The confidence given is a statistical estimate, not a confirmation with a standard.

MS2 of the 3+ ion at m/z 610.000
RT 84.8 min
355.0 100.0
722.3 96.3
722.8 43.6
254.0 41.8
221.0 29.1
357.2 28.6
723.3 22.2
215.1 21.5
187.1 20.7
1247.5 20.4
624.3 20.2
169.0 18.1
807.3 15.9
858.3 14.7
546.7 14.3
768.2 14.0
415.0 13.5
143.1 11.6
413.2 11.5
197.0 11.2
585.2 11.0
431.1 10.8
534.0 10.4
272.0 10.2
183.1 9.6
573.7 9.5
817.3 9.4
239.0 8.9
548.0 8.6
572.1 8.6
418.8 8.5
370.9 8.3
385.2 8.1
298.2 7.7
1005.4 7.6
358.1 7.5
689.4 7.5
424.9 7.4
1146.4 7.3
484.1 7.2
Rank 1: LTGIPVTDLTQEERQK
Assignment confidence: 99%
Not ruled out: none
Modified residues: none; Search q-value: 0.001; Protein: ATP-dependent Clp protease ATP-binding subunit (clpC2, Q0K1F3); Neutral mass: 1826.978 Da
Labelled peaks: y3 = 431.1 | y5 = 689.4 | y6 = 817.3 | y9 = 1146.4 | y9++ = 573.7 | y10 = 1247.5 | y10++ = 624.3 | y12++ = 722.3 | y14++ = 807.3 | y15++ = 858.3 | b2 = 215.1 | b3 = 272.0 | b4 = 385.2 | y3-H2O = 413.2 | b2-H2O = 197.0 | b3-H2O = 254.0 | b14-H2O++ = 768.2 | a2 = 187.1 | a4 = 357.2

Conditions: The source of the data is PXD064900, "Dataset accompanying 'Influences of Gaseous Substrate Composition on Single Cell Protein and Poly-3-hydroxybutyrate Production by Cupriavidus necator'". This one is from Cupriavidus necator H16. Sample conditions: strain: H16 (ATCC 17699); material: cell pellet; medium: defined minimal medium DSM 55 modified. Cleavage enzyme: trypsin. Acquired on Orbitrap Fusion Lumos. Fragment tolerance: 0.5 m/z.